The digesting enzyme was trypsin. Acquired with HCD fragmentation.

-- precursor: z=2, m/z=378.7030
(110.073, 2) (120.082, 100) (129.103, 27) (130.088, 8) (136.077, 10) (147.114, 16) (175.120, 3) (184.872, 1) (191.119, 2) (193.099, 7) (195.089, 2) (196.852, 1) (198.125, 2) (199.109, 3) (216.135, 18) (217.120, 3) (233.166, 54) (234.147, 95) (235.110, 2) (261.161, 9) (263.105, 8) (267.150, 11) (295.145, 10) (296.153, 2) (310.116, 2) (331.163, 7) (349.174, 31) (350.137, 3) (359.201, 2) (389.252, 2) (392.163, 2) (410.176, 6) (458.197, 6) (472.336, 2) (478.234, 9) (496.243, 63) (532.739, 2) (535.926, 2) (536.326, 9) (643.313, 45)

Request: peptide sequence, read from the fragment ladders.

Precursor m/z 378.7030, charge 2+, neutral mass 755.391 Da.

y-ion series, C-terminus onward, starting at 19.018 (water plus a proton):
y1 147.114: +128.096 = K
y2 234.147: +87.033 = S
y3 349.174: +115.027 = D
y4 496.243: +147.069 = F
y5 643.313: +147.070 = F
Subtracting the last y ion from MH+: 113.09 = L/I

LFFDSK is the matched peptide, and its calculated mass is 755.385 Da. Note that the steps do not separate L from I.

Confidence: 99%
Assignments: 120.082 is imm(F), 234.147 is y2, 496.243 is y4, 233.166 is a2, 643.313 is y5, 349.174 is y3, 129.103 is y1-H2O, 216.135 is y2-H2O, 147.114 is y1, 267.150 is internal-FF-CO, 295.145 is internal-FF, 261.161 is b2, 478.234 is y4-H2O, 263.105 is internal-FD, 130.088 is y1-NH3, 331.163 is y3-H2O, 410.176 is internal-FFD, 350.137 is internal-FDS, 217.120 is y2-NH3, 235.110 is internal-FD-CO